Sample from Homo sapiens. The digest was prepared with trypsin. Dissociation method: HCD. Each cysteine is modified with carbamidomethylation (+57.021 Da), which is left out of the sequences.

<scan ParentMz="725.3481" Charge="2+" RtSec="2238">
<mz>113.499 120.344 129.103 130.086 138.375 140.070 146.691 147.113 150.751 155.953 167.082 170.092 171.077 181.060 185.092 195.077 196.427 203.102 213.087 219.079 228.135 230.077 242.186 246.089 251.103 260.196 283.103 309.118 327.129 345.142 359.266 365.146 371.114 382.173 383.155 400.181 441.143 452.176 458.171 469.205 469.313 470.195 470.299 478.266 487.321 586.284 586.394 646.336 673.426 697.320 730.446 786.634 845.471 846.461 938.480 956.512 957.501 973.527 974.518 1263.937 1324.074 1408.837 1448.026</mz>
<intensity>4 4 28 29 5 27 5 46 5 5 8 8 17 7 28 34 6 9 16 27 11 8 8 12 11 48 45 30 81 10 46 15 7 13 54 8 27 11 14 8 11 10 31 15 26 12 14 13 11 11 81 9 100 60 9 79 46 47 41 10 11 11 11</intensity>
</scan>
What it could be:
1. ETNMQ[+0.9840]DGSVQVIK (98%)
Modified residues: deamidation on Q5
Elemental formula: C59H100N16O24S
Theoretical neutral mass: 1448.6817 Da
Mass error: -0.0 ppm
Share of listed intensity explained: 52%
Backbone bonds with an ion: 10 of 12
From protein: Protein kintoun (DNAAF2, Q9NVR5)
Residues: 806-818
Species: Homo sapiens
Neutral mass: 1448.682 Da
Annotated peaks:
* 845.471 = y8+
* 730.446 = y7+
* 327.129 = b3-H2O+
* 956.512 = y9-H2O+
* 260.196 = y2+
* 147.113 = y1+
* 359.266 = y3+
* 974.518 = y9+
* 470.299 = y4-NH3+
* 130.086 = y1-NH3+
* 129.103 = y1-H2O+
* 487.321 = y4+
* 213.087 = b2-H2O+
* 586.394 = y5+
* 458.171 = b4-H2O+
* 246.089 = internal-NM
* 228.135 = internal-VQ
* 469.313 = y4-H2O+
* 673.426 = y6+
* 345.142 = b3+
* 203.102 = a2+
* 242.186 = y2-H2O+